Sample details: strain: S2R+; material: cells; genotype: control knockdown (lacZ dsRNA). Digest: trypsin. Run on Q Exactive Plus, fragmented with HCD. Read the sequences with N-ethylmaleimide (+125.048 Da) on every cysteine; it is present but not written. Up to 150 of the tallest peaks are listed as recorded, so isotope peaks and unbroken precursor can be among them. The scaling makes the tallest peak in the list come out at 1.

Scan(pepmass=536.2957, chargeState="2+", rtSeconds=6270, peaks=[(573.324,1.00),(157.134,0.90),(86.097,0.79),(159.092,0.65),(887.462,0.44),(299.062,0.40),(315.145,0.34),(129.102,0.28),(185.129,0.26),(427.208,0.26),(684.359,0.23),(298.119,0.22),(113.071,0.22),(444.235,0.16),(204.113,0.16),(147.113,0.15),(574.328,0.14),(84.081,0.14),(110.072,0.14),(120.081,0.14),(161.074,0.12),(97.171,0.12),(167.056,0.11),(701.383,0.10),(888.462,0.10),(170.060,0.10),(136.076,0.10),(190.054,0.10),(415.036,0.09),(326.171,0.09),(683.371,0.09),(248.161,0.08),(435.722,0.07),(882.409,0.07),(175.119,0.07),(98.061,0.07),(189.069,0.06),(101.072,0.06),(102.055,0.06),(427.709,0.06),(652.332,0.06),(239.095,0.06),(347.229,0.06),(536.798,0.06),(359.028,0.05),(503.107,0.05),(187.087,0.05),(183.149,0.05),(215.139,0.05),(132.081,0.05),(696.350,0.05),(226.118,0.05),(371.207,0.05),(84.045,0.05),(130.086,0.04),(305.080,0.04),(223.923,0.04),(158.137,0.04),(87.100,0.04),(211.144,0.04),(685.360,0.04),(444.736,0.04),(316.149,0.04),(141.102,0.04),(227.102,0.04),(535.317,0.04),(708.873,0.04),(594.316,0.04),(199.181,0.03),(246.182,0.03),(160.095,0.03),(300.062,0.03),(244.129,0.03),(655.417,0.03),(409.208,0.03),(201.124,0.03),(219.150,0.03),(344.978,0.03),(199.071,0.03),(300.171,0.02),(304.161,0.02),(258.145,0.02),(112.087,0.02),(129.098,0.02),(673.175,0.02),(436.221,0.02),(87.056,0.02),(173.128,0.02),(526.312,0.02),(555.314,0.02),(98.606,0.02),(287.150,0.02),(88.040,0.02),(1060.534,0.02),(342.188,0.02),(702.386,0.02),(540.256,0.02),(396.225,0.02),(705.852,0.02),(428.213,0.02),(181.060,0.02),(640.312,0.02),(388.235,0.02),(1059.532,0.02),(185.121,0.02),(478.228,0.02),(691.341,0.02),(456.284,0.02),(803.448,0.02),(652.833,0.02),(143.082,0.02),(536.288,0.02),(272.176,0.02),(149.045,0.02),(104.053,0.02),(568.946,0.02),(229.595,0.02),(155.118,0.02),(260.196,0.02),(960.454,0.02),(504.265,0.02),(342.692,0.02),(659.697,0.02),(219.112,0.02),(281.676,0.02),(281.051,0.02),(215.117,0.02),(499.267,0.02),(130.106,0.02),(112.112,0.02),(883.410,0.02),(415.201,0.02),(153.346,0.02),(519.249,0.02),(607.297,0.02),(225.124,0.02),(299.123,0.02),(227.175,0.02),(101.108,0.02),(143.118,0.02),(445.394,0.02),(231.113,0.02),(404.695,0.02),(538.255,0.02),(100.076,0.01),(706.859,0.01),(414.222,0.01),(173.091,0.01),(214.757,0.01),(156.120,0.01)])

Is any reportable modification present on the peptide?
Nope.

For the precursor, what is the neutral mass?
Neutral mass: 1070.577 Da; formula: (m/z − 1.00728) × 2.

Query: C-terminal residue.
K = lysine.

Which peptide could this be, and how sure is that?
  AIWQPEVTK	99%

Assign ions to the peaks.
m/z 573.324: y5
m/z 157.134: a2
m/z 86.097: immonium L/I
m/z 159.092: immonium W
m/z 887.462: y7
m/z 315.145: int. WQ
m/z 129.102: y1-H2O
m/z 185.129: b2
m/z 684.359: y6-NH3
m/z 444.235: y7++
m/z 147.113: y1
m/z 574.328: y5 isotope
m/z 84.081: immonium K-NH3
m/z 701.383: y6
m/z 888.462: y7 isotope
m/z 326.171: int. PEV
m/z 683.371: y6-H2O
m/z 248.161: y2
m/z 435.722: y7-NH3++
m/z 101.072: immonium Q
m/z 102.055: immonium E
m/z 347.229: y3
m/z 226.118: int. QP
m/z 371.207: b3
m/z 84.045: immonium E-H2O
m/z 130.086: y1-NH3
m/z 158.137: a2 isotope
m/z 87.100: immonium L/I isotope
m/z 685.360: y6-NH3 isotope
m/z 444.736: y7++ isotope
m/z 316.149: int. WQ isotope
m/z 227.102: int. PE
m/z 160.095: immonium W isotope
m/z 201.124: int. VT
m/z 300.171: int. IW
m/z 436.221: y7-NH3++ isotope
m/z 173.128: int. VT-CO
m/z 555.314: y5-H2O
m/z 287.150: int. WQ-CO
m/z 342.188: y6-H2O++
m/z 702.386: y6 isotope
m/z 272.176: int. IW-CO
m/z 342.692: y6-H2O++ isotope
m/z 499.267: b4
m/z 130.106: y1-H2O isotope
m/z 101.108: immonium K

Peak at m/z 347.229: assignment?
That peak, m/z 347.229, is y3: the last 3 residues (VTK), charge 1+.

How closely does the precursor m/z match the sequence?
That is an error of +0.7 ppm, since the calculated m/z is 536.2953.

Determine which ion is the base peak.
m/z 573.324 is due to y5, that is, the last 5 residues (PEVTK), charge 1+.